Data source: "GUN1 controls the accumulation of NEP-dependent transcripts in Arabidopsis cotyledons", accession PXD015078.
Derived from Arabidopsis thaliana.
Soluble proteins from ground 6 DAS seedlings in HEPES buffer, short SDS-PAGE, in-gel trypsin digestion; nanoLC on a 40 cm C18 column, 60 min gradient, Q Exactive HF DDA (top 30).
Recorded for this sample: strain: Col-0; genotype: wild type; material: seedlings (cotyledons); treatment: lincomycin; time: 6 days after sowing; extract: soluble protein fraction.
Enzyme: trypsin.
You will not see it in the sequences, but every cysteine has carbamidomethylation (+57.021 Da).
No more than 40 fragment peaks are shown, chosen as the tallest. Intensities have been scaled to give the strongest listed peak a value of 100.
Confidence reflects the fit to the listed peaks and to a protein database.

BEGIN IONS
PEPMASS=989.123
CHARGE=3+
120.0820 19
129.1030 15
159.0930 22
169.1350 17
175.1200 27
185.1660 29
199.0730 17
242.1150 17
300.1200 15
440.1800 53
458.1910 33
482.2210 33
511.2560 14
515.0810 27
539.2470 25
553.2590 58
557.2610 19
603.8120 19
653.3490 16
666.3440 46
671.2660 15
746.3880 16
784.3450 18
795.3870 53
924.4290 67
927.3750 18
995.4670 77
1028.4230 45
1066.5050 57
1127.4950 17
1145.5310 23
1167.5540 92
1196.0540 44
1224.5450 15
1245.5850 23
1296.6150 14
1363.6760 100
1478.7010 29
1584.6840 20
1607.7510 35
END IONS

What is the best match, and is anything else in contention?
ESTGTVTTTDDHIEDPVTAAEEIAFCR
Reliability: confident

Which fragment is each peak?
Imm-F (120.08); y1 (175.12); b2-H2O (199.07); b3-H2O (300.12); b5-H2O (458.19); y3 (482.22); y4 (553.26); b6-H2O (557.26); y5 (666.34); y6 (795.39); y7 (924.43); y8 (995.47); y9 (1066.51); y20 2+ (1145.53); y10 (1167.55); y21 2+ (1196.05); y22 2+ (1245.59); y12 (1363.68); y13 (1478.70); b15-H2O (1584.68); y14 (1607.75)

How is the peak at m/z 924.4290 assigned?
Assignment for m/z 924.4290: y7, i.e. the last 7 residues (EEIAFCR), charge 1+.

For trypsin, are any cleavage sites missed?
None were missed.

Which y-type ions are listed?
y1, y3, y4, y5, y6, y7, y8, y9, y10, y12, y13, y14, y20, y21 and y22.